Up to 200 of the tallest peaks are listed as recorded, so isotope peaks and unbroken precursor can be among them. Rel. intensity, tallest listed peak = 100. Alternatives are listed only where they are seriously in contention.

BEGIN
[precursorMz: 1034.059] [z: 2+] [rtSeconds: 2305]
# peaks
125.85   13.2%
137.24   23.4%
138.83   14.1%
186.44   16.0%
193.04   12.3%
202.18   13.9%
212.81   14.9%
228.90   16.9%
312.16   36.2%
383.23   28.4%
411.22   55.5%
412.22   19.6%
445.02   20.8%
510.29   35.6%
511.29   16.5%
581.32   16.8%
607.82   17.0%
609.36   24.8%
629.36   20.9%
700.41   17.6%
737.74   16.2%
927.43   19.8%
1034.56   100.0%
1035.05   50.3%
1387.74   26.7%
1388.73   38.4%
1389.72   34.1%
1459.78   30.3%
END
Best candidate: PVDVVVAPEFKADAPATNVK (90%)
PTMs: none | Explained intensity: 37% | Bond coverage: 8 of 19 | Organism: Eubacterium maltosivorans | Observed mass: 2066.103 Da | Peptide ends: one end was not made by the enzyme | Stretches of unproven order: P1-D3, P8-E9, F10-D13, P15-K20
Annotated peaks: 411.22 b4+, 312.16 b3+, 510.29 b5+, 383.23 a4+, 1387.74 y13+, 609.36 b6+, 629.36 y6+, 700.41 y7+, 581.32 y11++, 511.29 b5+ M+1

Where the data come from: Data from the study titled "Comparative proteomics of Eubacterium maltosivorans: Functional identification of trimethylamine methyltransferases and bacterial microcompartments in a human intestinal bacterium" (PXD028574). The sample was obtained from Eubacterium maltosivorans. Cell pellets were sonicated, reduced (DTT), denatured (urea), alkylated (acrylamide), cleaned up by PAC on speedbeads, trypsin-digested overnight; peptides analysed by nanoLC-MS/MS on an Orbitrap Exploris 480. Recorded for this sample: material: cells; medium: basal medium with 2.5 g/L peptone and 2.5 g/L yeast extract; time: late exponential phase. The protease here was trypsin. Spectra were acquired by HCD fragmentation; the instrument was Orbitrap Exploris 480.